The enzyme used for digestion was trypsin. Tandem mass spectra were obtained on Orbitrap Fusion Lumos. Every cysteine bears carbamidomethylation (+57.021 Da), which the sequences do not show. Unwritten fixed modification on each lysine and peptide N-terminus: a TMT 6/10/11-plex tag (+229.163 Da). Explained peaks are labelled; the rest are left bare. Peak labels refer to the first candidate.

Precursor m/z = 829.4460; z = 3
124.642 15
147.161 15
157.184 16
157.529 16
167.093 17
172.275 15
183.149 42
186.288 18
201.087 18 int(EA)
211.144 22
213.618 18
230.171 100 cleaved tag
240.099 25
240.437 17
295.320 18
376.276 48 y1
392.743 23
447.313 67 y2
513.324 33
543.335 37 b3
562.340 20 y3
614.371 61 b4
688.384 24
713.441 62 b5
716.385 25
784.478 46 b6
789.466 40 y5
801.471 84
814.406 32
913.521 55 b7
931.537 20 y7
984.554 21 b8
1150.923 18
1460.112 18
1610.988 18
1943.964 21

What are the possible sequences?
LEAAVAEAEQQGEAALNDAK (confidence 0.99)

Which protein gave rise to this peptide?
Keratin, type II cuticular Hb4 (Krt84, Q99M73), residues 413 to 432.

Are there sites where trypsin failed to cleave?
None.

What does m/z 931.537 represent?
At m/z 931.537 the ion is y7, which denotes the last 7 residues (AALNDAK), charge 1+.

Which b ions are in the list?
b3, b4, b5, b6, b7 and b8.